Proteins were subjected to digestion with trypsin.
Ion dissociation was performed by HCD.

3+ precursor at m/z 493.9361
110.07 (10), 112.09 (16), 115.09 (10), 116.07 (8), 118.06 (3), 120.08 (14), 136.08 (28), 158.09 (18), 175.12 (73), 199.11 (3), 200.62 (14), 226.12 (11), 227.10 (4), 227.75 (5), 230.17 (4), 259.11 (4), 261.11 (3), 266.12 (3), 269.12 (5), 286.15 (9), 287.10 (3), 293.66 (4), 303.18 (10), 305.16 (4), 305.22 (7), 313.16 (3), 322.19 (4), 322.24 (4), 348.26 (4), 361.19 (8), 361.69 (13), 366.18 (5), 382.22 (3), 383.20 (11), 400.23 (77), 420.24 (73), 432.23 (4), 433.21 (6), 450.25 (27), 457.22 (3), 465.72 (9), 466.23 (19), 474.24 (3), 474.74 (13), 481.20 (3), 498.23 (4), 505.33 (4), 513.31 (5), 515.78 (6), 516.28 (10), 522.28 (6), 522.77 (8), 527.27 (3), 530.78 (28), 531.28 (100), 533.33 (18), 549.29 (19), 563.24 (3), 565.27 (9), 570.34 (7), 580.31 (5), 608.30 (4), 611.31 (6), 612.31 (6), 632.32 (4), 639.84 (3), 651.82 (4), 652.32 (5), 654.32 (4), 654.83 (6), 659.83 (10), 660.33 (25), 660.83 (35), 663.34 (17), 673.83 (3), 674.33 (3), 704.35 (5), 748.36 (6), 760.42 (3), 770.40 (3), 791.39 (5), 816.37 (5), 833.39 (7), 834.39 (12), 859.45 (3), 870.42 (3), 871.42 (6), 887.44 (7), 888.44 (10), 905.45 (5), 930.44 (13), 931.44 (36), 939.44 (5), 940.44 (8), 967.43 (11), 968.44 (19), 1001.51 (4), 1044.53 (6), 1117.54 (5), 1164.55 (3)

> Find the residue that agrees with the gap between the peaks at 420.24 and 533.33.
For a gap of 113.09, the match is leucine or isoleucine (L/I), with residue mass 113.08.

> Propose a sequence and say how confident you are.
{"(+304.21)-DLPERDQFR": "firm, 99%"}

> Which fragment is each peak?
175.12 y(1); 322.19 y(2); 450.25 y(3); 565.27 y(4); 361.19 y(5)^2+; 474.24 y(7)^2+; 530.78 y(8)^2+; 420.24 b(1); 533.33 b(2); 515.78 b(6)^2+; 158.09 y(1)-NH3; 305.16 y(2)-NH3; 432.23 y(3)-H2O; 704.35 y(5)-NH3; 833.39 y(6)-NH3; 930.44 y(7)-NH3; 465.72 y(7)-NH3^2+; 505.33 a(2); 383.20 PER internal; 498.23 PERD internal; 112.09 R-NH3 immonium; 120.08 F immonium; 305.22 whole tag